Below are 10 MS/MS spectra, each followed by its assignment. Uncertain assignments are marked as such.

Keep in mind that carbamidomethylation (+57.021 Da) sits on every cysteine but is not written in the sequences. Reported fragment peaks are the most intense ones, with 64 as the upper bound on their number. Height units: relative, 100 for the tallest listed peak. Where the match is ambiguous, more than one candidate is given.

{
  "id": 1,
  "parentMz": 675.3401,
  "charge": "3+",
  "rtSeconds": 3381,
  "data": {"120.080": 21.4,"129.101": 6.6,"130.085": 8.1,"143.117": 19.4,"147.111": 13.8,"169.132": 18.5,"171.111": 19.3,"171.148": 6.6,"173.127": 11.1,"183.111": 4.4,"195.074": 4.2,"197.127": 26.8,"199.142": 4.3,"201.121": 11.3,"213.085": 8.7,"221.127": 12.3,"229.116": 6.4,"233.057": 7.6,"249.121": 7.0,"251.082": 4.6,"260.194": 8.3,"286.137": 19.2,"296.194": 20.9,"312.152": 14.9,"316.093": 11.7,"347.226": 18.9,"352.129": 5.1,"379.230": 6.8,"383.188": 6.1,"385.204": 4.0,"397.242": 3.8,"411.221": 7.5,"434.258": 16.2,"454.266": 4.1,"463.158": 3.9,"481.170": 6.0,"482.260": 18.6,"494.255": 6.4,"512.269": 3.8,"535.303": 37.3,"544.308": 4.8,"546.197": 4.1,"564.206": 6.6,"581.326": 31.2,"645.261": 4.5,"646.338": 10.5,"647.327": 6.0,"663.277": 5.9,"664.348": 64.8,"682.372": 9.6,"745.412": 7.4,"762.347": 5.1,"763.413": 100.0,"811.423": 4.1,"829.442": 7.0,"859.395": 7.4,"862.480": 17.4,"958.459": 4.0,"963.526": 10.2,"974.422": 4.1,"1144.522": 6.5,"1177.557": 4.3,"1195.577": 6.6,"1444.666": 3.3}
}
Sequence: (ac)-ADPVVTFCETVVETSSLK
Confidence: 90%
Precursor error: +8.1 ppm; Intensity explained: 64%; Measured neutral mass: 2022.998 Da
Assignments: 120.080: F immonium; 129.101: y1-H2O; 130.085: y1-NH3; 147.111: y1; 169.132: int PV-CO; 171.148: int VV-CO; 173.127: int VT-CO; 183.111: int VT-H2O; 197.127: int PV; 199.142: int VV; 201.121: int VT; 213.085: int DP; 221.127: int TF-CO; 229.116: int VE; 249.121: int TF; 260.194: y2; 296.194: int PVV; 312.152: int DPV; 347.226: y3; 397.242: int PVVT; 411.221: int DPVV; 434.258: y4; 535.303: y5; 544.308: int PVVTF; 646.338: y6-H2O; 664.348: y6; 763.413: y7; 862.480: y8; 963.526: y9

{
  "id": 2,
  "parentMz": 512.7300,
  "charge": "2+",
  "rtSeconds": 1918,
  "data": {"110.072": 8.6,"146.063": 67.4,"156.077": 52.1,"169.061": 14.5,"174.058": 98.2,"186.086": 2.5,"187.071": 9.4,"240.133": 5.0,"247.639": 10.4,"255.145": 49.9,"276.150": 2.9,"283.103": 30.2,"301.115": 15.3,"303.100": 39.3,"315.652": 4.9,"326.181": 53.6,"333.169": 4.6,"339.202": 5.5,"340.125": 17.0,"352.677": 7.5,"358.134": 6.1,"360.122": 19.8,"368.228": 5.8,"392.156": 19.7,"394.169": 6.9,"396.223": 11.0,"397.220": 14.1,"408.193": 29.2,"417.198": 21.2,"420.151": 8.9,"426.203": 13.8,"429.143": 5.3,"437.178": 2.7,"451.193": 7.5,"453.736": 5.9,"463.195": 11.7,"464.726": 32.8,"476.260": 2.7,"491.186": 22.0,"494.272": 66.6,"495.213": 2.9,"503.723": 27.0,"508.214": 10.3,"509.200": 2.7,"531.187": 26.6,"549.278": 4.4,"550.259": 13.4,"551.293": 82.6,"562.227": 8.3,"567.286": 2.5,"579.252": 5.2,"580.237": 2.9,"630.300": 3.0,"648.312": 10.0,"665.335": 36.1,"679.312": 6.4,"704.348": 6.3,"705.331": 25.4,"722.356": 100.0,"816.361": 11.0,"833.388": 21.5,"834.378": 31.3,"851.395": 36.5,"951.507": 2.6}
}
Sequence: (ac)-MEGNGPAAVH
Confidence: 99%
Precursor error: +1.0 ppm; Intensity explained: 78%; Measured neutral mass: 1023.445 Da
Assignments: 110.072: H immonium; 146.063: a1; 156.077: y1; 169.061: int EG-H2O; 174.058: b1; 187.071: int EG; 240.133: int PAA; 247.639: y5 2+; 255.145: y2; 276.150: y6 2+; 283.103: int EGN-H2O; 301.115: int EGN; 303.100: b2; 326.181: y3; 333.169: y7 2+; 339.202: int PAAV; 358.134: int EGNG; 360.122: b3; 397.220: y4; 417.198: y9-H2O 2+; 426.203: y9 2+; 494.272: y5; 503.723: precursor-H2O 2+; 531.187: b5; 551.293: y6; 648.312: y7-NH3; 665.335: y7; 705.331: y8-NH3; 722.356: y8; 833.388: y9-H2O; 834.378: y9-NH3; 851.395: y9

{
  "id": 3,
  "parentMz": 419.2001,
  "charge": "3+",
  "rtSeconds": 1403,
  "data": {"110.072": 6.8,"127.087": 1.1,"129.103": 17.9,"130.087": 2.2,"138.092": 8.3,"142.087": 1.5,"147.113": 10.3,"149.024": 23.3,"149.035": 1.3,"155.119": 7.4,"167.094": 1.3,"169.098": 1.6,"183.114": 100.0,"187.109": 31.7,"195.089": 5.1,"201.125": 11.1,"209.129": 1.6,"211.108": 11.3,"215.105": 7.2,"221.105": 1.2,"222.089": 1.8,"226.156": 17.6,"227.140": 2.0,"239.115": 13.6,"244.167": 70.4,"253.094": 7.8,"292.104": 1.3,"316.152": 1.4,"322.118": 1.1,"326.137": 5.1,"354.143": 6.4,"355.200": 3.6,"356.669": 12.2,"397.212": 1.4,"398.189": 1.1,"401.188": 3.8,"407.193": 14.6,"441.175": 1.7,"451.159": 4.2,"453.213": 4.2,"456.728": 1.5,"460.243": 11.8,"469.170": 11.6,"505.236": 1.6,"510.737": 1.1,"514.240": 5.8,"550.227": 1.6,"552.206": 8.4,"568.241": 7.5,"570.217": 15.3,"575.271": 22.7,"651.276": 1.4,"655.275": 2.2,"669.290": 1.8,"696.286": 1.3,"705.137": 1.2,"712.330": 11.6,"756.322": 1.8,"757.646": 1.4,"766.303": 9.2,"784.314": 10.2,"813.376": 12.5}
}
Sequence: EVDVTHDSEPK
Confidence: 99%
Precursor error: +4.5 ppm; Intensity explained: 60%; Measured neutral mass: 1254.578 Da
Assignments: 110.072: H immonium; 129.103: y1-H2O; 130.087: y1-NH3; 147.113: y1; 187.109: y3 2+; 201.125: a2; 211.108: b2-H2O; 215.105: int VD; 221.105: int TH-H2O; 226.156: y2-H2O; 227.140: y2-NH3; 239.115: int TH; 244.167: y2; 253.094: int HD; 316.152: a3; 326.137: b3-H2O; 354.143: int THD; 355.200: y3-H2O; 356.669: y6 2+; 398.189: y7-H2O 2+; 407.193: y7 2+; 441.175: int THDS; 453.213: int DVTH; 456.728: y8 2+; 460.243: y4; 469.170: int HDSE; 505.236: y9-H2O 2+; 514.240: y9 2+; 575.271: y5; 712.330: y6; 813.376: y7

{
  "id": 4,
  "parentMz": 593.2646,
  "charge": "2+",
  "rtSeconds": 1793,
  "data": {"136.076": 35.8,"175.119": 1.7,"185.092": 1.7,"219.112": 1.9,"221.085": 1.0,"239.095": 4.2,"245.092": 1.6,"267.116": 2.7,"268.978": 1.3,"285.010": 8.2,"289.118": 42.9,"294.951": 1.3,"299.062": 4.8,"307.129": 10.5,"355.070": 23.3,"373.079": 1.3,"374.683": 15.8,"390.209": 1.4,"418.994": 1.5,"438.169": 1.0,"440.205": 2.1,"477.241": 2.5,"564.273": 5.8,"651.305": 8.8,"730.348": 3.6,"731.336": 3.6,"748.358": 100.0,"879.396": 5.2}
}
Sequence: (ac)-TYMPSSSGSAR
Confidence: 99%
Precursor error: +1.2 ppm; Intensity explained: 82%; Measured neutral mass: 1184.515 Da
Assignments: 136.076: Y immonium; 175.119: y1; 185.092: int PS; 289.118: b2-H2O; 307.129: b2; 374.683: y8 2+; 390.209: y4; 438.169: b3; 440.205: y9 2+; 477.241: y5; 564.273: y6; 651.305: y7; 730.348: y8-H2O; 731.336: y8-NH3; 748.358: y8; 879.396: y9

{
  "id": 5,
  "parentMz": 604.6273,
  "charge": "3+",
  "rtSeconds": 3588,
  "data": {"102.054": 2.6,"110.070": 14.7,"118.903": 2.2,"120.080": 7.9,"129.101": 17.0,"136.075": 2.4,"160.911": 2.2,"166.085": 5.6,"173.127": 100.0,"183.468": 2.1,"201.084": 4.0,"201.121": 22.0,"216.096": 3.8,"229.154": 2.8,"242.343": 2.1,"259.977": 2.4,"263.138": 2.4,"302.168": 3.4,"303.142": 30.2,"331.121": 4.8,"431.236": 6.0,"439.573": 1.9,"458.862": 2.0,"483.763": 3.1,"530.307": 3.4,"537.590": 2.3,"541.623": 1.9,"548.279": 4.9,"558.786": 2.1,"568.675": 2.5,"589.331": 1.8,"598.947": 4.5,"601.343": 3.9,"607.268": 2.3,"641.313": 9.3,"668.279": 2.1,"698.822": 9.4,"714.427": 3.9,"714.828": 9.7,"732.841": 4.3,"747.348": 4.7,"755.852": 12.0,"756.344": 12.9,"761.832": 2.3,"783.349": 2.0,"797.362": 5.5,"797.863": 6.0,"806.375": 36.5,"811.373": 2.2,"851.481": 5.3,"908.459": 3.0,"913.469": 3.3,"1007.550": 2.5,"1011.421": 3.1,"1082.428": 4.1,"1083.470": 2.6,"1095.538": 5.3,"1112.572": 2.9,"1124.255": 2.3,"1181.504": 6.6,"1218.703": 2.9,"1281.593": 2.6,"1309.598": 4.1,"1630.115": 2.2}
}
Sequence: SLTNDWEDHLAVKHF
Confidence: 99%
Precursor error: -2.1 ppm; Intensity explained: 70%; Measured neutral mass: 1810.860 Da
Assignments: 102.054: E immonium; 110.070: H immonium; 120.080: F immonium; 166.085: y1; 173.127: a2; 201.121: b2; 216.096: int TN; 302.168: b3; 303.142: y2; 331.121: int TND; 431.236: y3; 483.763: y8 2+; 530.307: y4; 548.279: y9 2+; 598.947: precursor-NH3 3+; 601.343: y5; 641.313: y10 2+; 698.822: y11 2+; 714.427: y6; 747.348: y12-NH3 2+; 755.852: y12 2+; 797.362: y13-H2O 2+; 797.863: y13-NH3 2+; 806.375: y13 2+; 851.481: y7; 1095.538: y9

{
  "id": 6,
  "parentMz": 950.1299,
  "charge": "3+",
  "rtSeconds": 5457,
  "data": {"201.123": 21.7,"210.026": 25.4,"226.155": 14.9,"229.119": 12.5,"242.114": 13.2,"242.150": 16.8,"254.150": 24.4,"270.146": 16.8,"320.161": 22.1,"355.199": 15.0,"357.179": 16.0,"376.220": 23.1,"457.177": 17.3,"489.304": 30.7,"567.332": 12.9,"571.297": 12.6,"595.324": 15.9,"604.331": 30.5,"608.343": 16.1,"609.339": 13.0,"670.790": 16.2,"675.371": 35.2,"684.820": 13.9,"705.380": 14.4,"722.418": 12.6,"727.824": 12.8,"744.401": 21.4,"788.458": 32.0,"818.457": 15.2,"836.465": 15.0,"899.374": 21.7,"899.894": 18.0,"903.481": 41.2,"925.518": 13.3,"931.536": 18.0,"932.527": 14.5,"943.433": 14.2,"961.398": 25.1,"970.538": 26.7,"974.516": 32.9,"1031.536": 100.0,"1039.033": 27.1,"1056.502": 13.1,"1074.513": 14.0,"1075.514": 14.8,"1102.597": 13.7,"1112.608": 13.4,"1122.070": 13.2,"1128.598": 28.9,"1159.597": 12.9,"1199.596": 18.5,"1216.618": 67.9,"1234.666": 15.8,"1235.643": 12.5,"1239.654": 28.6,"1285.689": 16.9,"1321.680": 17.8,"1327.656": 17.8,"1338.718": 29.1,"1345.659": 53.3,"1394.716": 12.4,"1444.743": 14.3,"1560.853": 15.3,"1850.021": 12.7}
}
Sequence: SSLNDSLN(deam)ELQTTVEGQGADLADLGATK
Confidence: 50%
Alternatives: SSLN(deam)DSLNELQTTVEGQGADLADLGATK [45%]
These differ only in where the modification sits.
Measured neutral mass: 2847.368 Da
Assignments (top candidate): 201.123: int SL; 229.119: int LN(deam); 242.150: int LQ; 270.146: b3-H2O; 357.179: int GADL; 376.220: y4; 489.304: y5; 571.297: y12-H2O 2+; 604.331: y6; 675.371: y7; 788.458: y8; 903.481: y9; 974.516: y10; 1031.536: y11; 1159.597: y12; 1199.596: y13-NH3; 1216.618: y13; 1327.656: y14-H2O; 1345.659: y14; 1444.743: y15

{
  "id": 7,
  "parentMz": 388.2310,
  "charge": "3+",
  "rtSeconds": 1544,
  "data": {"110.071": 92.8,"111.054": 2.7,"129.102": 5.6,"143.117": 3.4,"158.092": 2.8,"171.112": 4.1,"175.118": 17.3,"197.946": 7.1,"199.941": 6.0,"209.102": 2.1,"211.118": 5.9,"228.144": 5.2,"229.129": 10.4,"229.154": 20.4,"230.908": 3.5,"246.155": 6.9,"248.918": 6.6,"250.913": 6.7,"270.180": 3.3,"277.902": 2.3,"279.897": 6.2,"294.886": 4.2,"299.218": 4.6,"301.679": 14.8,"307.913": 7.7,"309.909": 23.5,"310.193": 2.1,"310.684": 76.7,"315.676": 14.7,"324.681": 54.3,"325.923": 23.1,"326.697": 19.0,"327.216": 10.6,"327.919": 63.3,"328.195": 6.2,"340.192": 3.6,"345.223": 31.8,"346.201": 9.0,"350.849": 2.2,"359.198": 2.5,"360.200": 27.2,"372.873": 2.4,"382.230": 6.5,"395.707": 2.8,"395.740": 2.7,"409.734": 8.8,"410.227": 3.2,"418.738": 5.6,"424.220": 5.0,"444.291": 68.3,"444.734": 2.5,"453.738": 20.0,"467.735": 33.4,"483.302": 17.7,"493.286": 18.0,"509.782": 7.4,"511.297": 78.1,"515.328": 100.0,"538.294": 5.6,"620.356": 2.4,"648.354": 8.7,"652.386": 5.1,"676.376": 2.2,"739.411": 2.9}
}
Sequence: ARVPSHAVVAR
Confidence: 99%
Precursor error: -1.6 ppm; Intensity explained: 63%; Measured neutral mass: 1161.671 Da
Assignments: 110.071: H immonium; 143.117: int AV-CO; 158.092: y1-NH3; 171.112: int AV; 175.118: y1; 209.102: int HA; 211.118: b2-NH3; 228.144: b2; 229.129: y2-NH3; 246.155: y2; 270.180: int AVV; 299.218: a3; 315.676: b6-H2O 2+; 324.681: b6 2+; 326.697: y6 2+; 327.216: b3; 328.195: y3-NH3; 345.223: y3; 360.200: b7 2+; 382.230: precursor-H2O 3+; 409.734: b8 2+; 410.227: y8-NH3 2+; 418.738: y8 2+; 444.291: y4; 483.302: a5; 493.286: b5-H2O; 511.297: b5; 515.328: y5; 620.356: a6; 648.354: b6; 652.386: y6; 739.411: y7

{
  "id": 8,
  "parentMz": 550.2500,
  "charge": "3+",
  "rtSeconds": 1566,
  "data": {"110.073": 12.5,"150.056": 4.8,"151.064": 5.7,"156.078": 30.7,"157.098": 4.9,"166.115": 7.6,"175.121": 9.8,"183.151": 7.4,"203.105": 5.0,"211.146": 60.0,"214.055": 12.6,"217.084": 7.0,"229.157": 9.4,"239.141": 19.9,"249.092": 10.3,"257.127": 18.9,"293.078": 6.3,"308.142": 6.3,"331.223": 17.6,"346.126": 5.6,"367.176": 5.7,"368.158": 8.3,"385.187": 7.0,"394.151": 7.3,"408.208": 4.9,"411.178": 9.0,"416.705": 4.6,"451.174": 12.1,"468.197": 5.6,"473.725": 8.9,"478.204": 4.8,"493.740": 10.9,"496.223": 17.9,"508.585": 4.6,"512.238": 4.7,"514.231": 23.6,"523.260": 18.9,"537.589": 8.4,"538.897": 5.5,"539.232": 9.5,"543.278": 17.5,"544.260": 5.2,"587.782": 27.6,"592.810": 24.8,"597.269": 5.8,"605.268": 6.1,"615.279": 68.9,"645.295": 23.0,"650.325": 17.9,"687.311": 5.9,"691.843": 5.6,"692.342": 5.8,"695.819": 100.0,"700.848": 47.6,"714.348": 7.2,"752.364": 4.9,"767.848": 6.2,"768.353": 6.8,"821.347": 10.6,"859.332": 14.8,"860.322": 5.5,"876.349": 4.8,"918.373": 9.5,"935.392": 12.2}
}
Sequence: NPDLHEDNVTEQTH
Confidence: 99%
Precursor error: +9.5 ppm; Intensity explained: 32%; Measured neutral mass: 1647.728 Da
Assignments: 110.073: H immonium; 156.078: y1; 257.127: y2; 308.142: y5 2+; 367.176: y3-H2O; 368.158: y3-NH3; 385.187: y3; 411.178: b7 2+; 468.197: b8 2+; 496.223: y4-H2O; 512.238: y13 3+; 514.231: y4; 597.269: y5-H2O; 605.268: y10 2+; 615.279: y5; 714.348: y6; 767.848: y13 2+; 768.353: y13 2+ isotope; 821.347: b7; 918.373: b8-NH3; 935.392: b8

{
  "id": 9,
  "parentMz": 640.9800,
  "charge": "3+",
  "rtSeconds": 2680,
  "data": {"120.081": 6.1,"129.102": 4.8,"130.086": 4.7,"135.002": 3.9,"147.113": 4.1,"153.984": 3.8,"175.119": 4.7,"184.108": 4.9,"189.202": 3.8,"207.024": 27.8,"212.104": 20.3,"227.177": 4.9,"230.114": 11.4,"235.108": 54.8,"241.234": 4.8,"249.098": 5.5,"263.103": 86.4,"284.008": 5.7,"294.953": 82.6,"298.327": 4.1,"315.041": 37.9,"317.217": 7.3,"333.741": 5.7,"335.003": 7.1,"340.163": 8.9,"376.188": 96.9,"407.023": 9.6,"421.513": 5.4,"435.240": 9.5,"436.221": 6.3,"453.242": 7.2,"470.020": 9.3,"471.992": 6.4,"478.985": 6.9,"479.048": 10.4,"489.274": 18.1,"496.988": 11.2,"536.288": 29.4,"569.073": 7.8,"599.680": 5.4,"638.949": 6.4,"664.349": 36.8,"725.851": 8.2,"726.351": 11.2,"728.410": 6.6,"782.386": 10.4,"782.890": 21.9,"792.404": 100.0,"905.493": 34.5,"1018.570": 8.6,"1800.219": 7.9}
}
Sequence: AGTQIENIDEDFRDGLK
Confidence: 80%
Measured neutral mass: 1919.918 Da
Assignments: 120.081: F immonium; 129.102: y1-H2O; 130.086: y1-NH3; 147.113: y1; 212.104: b3-H2O; 230.114: b3; 317.217: y3; 340.163: b4-H2O; 453.242: b5-H2O; 725.851: y12 2+; 726.351: y12 2+ isotope; 782.386: y13 2+

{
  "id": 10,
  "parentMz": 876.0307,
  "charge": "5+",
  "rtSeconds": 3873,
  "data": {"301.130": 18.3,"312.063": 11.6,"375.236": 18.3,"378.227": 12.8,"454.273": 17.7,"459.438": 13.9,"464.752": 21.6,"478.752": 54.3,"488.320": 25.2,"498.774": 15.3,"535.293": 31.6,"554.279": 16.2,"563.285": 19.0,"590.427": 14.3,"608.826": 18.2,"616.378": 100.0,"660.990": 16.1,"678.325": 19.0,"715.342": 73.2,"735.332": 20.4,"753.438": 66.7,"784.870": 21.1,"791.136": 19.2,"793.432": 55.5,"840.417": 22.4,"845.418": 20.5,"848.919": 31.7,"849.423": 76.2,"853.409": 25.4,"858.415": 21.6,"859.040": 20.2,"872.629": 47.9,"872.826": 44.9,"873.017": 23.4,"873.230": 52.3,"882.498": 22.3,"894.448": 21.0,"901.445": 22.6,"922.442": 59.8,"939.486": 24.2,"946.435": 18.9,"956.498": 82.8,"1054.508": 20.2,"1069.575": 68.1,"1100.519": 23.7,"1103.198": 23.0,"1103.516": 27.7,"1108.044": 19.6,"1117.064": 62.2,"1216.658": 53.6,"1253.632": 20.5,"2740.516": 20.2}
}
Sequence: SPLRPQNYLFGCELKADKDYHFKVDNDENEHQLSLR
Confidence: 99%
Precursor error: +2.1 ppm; Intensity explained: 69%; Measured neutral mass: 4375.117 Da
Assignments: 301.130: int YH; 375.236: y3; 454.273: b4; 478.752: b8 2+; 488.320: y4; 498.774: y8 2+; 535.293: b9 2+; 554.279: y9-H2O 2+; 563.285: y9 2+; 608.826: b10 2+; 616.378: y5; 660.990: y16 3+; 715.342: y17 3+; 735.332: y12 2+; 753.438: y6; 784.870: y13 2+; 793.432: b7; 840.417: y14-NH3 2+; 848.919: y14 2+; 858.415: y21 3+; 872.629: precursor-NH3 5+; 872.826: precursor-NH3 5+ isotope; 922.442: y15 2+; 939.486: b8-NH3; 956.498: b8; 1069.575: b9; 1103.198: y27 3+; 1108.044: b19-H2O 2+; 1117.064: b19 2+; 1216.658: b10

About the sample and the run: The sample was taken from Homo sapiens. The fragmentation method was HCD.